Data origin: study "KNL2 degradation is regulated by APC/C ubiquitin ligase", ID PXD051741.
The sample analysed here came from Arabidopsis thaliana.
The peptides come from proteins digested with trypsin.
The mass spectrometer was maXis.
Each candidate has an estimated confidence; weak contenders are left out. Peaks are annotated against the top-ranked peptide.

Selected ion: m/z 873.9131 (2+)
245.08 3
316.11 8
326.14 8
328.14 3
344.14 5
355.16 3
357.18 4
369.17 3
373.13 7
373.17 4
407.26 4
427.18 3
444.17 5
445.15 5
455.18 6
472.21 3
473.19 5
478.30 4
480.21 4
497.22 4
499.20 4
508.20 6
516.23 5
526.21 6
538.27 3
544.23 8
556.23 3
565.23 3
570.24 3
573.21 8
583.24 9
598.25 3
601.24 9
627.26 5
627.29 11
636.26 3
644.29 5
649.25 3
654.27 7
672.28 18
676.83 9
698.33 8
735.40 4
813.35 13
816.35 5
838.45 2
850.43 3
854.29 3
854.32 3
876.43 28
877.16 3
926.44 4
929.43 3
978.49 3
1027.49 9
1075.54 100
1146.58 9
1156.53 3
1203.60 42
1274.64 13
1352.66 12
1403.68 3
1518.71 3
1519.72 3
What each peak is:
245.08 int DE
316.11 int DEA
326.14 b3-H2O
344.14 b3
373.13 int DQE
407.26 y3
444.17 int DQEA
455.18 b4-H2O
473.19 b4
478.30 y4
516.23 a5
526.21 b5-H2O
538.27 y9(2+)
544.23 b5
583.24 b6-H2O
598.25 int PQDQE
601.24 b6
644.29 a7
654.27 b7-H2O
672.28 b7
735.40 y6
850.43 y7
978.49 y8
1075.54 y9
1146.58 y10
1203.60 y11
1274.64 y12
1403.68 y13
1518.71 y14
1519.72 y14+i
First choice: EVDEAGAPQDQEAFIK, probability 99%
Elemental formula: C75H115N19O29; Mass error: +0.5 ppm; Share of listed intensity explained: 63%; Bonds covered: 11 of 15; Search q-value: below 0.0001; Neutral mass: 1745.812 Da; Order not shown by the fragments: E1-V2, Q11-E12, F14-K16